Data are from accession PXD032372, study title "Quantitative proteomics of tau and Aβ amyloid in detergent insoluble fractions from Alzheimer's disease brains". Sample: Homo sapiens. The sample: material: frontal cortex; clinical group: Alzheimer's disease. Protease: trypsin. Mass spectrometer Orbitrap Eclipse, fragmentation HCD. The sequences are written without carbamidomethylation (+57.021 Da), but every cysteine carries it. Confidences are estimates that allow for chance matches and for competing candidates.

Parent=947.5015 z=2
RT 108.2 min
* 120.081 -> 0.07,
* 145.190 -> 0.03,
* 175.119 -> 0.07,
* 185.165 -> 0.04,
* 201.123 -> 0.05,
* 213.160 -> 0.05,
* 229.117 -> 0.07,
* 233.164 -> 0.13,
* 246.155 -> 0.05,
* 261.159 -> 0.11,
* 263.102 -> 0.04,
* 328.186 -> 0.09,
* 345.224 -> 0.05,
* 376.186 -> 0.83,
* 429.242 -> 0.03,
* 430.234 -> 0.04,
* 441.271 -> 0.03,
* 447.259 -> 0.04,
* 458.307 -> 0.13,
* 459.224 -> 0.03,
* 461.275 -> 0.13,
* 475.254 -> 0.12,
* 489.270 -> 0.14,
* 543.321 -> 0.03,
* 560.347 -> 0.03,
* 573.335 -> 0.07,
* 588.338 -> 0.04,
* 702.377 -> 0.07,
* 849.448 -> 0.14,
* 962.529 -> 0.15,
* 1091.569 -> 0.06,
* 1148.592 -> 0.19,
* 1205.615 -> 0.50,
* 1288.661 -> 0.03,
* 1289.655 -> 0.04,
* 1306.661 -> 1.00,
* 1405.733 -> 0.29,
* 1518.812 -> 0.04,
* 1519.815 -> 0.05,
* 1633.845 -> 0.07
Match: IFDLVTGGELFEDIVAR
Confidence: confident
PTMs: none; Calculated monoisotopic mass: 1892.9884 Da; Error: +0.0 ppm; Explained intensity: 95%; Protein match: Calcium/calmodulin-dependent protein kinase type II subunit alpha (CAMK2A, Q9UQM7); Termini: one end was not made by the enzyme; Order not fixed by the main ion series: I1-F2
Fragment annotation: {"F immonium": 120.08, "y1": 175.12, "LV-CO internal": 185.17, "VT internal": 201.12, "LV internal": 213.16, "DL internal": 229.12, "a2": 233.16, "y2": 246.16, "b2": 261.16, "FD internal": 263.10, "DLV internal": 328.19, "y3": 345.22, "b3": 376.19, "y4": 458.31, "a4": 461.28, "FDLV internal": 475.25, "b4": 489.27, "a5": 560.35, "y5": 573.34, "b5": 588.34, "y6": 702.38, "y7": 849.45, "y8": 962.53, "y9": 1091.57, "y10": 1148.59, "y11": 1205.62, "y12-H2O": 1288.66, "y12-H2O iso1": 1289.66, "y12": 1306.66, "y13": 1405.73, "y14": 1518.81, "y14 iso1": 1519.82, "y15": 1633.85}